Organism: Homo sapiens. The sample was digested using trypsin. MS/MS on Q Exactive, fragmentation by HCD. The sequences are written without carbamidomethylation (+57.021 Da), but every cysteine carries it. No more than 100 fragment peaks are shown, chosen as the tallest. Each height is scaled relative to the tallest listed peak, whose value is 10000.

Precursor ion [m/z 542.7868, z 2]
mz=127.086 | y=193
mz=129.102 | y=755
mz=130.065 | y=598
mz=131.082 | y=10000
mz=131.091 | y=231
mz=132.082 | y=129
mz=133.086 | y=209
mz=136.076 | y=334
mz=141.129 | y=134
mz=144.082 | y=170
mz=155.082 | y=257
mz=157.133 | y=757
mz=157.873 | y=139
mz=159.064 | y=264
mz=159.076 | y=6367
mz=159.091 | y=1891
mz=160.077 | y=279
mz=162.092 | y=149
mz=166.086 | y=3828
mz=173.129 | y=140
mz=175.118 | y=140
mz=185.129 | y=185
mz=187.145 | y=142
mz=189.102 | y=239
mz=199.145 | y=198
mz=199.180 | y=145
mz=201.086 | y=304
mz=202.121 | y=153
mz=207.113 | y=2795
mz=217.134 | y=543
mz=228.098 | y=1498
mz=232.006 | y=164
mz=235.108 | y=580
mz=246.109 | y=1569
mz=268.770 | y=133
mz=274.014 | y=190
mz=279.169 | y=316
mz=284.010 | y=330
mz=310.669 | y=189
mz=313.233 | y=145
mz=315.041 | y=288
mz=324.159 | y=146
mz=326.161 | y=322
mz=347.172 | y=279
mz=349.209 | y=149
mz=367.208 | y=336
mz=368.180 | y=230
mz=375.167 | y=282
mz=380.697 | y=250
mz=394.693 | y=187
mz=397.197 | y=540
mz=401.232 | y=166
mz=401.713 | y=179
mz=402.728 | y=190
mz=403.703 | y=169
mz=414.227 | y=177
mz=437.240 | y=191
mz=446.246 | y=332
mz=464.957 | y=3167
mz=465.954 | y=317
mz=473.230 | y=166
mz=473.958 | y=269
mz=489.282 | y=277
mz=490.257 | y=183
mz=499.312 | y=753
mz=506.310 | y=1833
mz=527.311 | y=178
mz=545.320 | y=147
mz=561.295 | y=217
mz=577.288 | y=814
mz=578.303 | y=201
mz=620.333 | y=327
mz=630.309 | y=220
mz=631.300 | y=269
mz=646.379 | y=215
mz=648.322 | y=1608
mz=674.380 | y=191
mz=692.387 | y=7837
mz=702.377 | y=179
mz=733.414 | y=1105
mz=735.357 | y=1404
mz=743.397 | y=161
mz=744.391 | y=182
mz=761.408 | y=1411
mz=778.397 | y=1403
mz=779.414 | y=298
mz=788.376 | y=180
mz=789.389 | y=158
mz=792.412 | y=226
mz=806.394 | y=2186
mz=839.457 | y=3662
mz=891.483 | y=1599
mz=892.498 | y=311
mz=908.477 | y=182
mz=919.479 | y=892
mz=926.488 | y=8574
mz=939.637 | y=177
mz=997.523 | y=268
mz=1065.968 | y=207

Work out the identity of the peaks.
166.09: y1+; 279.17: y2+; 506.31: y4+; 692.39: y5+; 839.46: y6+; 926.49: y7+; 997.52: y8+; 159.08: b2+; 246.11: b3+; 735.36: b6+; 368.18: b6++; 806.39: b7+; 403.70: b7++; 919.48: b8+; 489.28: y4-NH3+; 908.48: y7-H2O+; 490.26: y8-H2O++; 228.10: b3-H2O+; 375.17: b4-H2O+; 394.69: b7-H2O++; 131.08: a2+; 778.40: a7+; 891.48: a8+; 157.13: int. AI-CO; 185.13: int. AI; 207.11: int. SF-CO; 235.11: int. SF; 414.23: int. WRA; 527.31: int. WRAI; 561.30: int. FWRA; 577.29: int. SFWR; 159.09: Imm-W

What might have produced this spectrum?
SASFWRAIF, 99%

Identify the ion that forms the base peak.
At m/z 131.082 the ion is a2+, which denotes the first 2 residues (SA), charge 1+, minus CO.

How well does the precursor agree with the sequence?
A theoretical m/z of 542.7824 puts the error at +8.2 ppm.

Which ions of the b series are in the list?
b2, b3, b6, b7 and b8.

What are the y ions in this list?
y1, y2, y4, y5, y6, y7 and y8.